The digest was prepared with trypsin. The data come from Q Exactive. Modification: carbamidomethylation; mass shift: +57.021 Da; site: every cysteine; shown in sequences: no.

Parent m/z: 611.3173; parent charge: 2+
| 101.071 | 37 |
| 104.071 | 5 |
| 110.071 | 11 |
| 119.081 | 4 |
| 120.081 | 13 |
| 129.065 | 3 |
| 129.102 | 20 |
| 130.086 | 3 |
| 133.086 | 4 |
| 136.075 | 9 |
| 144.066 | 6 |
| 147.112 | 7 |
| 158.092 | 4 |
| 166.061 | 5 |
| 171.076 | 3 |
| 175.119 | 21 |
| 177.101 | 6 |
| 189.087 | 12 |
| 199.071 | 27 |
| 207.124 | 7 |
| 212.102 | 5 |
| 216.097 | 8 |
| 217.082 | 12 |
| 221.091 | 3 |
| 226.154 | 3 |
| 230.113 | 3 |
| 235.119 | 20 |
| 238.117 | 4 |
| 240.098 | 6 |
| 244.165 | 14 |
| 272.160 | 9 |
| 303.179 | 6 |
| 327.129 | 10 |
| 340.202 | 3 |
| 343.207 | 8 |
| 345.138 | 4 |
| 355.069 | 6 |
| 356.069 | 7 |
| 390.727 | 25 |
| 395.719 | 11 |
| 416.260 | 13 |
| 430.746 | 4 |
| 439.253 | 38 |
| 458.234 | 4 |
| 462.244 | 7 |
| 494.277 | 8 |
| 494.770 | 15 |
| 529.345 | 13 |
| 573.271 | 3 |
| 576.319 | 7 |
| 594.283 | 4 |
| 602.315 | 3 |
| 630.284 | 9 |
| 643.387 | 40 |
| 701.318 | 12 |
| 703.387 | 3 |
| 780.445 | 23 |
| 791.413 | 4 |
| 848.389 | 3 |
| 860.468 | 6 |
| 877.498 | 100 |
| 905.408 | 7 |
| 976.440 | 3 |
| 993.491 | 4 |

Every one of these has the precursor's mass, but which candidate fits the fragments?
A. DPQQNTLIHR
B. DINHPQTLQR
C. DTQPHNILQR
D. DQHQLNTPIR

Option C. Matched b and y ions stand at 1 for A, 3 for B, 11 for C and 1 for D.

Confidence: 0.99
Explained peaks: y1+ = 175.119; y2+ = 303.179; y3+ = 416.260; y4+ = 529.345; y5+ = 643.387; y6+ = 780.445; y6++ = 390.727; y7+ = 877.498; y7++ = 439.253; b2+ = 217.082; b3+ = 345.138; y1-NH3+ = 158.092; y7-NH3+ = 860.468; y8-NH3++ = 494.770; b2-H2O+ = 199.071; b3-H2O+ = 327.129; a2+ = 189.087; precursor-H2O++ = 602.315; internal PH-CO = 207.124; internal TQ-H2O = 212.102; internal TQ = 230.113; internal PH = 235.119; internal PHNI = 462.244; internal PHNILQ = 703.387; immonium Q = 101.071; immonium H = 110.071